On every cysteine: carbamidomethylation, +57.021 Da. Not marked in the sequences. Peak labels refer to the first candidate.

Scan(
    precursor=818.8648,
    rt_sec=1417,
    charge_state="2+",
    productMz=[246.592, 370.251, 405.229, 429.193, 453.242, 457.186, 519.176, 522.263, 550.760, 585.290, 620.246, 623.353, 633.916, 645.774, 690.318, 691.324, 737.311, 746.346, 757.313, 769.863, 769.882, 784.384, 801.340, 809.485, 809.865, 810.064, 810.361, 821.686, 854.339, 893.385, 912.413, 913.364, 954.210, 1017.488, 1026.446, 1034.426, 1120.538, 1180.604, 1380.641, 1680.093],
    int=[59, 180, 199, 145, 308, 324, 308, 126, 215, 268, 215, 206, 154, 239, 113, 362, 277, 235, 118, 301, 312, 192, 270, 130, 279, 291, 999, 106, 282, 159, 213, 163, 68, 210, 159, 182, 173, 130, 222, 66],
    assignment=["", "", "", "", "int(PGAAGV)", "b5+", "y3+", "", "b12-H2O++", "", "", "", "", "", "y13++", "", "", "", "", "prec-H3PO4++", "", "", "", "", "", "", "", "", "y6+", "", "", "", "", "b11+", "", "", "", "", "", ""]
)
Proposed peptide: CPGAAGVLGPHTEY[+79.9663]K (65%) or CPGAAGVLGPHT[+79.9663]EYK (25%)
Protein match: Thiamine-triphosphatase (THTPA, Q9BU02); Residues: 66-80; Precursor neutral mass: 1635.715 Da

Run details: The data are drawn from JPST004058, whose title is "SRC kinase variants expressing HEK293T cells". The material is from Homo sapiens. Cleavage enzyme: trypsin.